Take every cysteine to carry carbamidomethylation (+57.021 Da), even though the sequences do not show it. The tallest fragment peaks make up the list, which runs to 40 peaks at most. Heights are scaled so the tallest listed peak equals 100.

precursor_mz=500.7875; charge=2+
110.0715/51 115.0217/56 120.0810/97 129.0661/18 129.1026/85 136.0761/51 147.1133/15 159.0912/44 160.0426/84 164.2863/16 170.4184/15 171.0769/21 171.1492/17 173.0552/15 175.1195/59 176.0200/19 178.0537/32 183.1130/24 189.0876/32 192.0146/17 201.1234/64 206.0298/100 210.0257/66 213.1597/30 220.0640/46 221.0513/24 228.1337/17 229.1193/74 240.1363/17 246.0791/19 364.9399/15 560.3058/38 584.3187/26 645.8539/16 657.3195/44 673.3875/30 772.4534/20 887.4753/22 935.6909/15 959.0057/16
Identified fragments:
129.1026,y1-H2O
147.1133,y1
201.1234,a2
229.1193,b2
560.3058,y5
673.3875,y6
772.4534,y7
887.4753,y8
Likeliest peptide: LDVLINGEK
ID confidence: firm
Mods: none
Elemental formula: C44H77N11O15
Mass error: +0.4 ppm
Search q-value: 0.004
Measured neutral mass: 999.560 Da
Order not fixed by the main ion series: I5-E8

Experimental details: Proteins were digested with trypsin. The mass spectrometer was Orbitrap Fusion. Fragments with a clear isotope pattern were recalculated as singly charged ions.